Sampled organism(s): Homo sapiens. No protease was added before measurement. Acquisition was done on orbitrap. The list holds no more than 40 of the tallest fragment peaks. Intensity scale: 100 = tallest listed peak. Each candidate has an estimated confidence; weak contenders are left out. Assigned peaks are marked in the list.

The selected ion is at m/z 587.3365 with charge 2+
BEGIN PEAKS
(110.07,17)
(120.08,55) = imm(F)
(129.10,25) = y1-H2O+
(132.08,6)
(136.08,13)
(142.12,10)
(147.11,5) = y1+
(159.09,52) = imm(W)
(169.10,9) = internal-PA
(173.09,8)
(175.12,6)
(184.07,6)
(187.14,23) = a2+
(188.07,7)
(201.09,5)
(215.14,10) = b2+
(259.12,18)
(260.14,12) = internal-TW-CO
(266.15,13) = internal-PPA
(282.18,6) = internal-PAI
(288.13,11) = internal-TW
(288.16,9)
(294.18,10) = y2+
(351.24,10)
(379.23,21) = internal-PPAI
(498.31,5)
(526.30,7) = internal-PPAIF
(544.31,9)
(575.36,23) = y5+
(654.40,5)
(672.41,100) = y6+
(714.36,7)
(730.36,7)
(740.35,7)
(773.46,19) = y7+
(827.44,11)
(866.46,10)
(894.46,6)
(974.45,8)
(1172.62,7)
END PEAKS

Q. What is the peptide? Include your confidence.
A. ITWTPPAIFK, confident, 99%

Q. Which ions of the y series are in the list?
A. y1, y2, y5, y6 and y7.

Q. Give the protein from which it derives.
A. Acetylcholine receptor subunit alpha (CHRNA1, P02708), residues 136 to 145 (not unique: other genes encoding it, 1).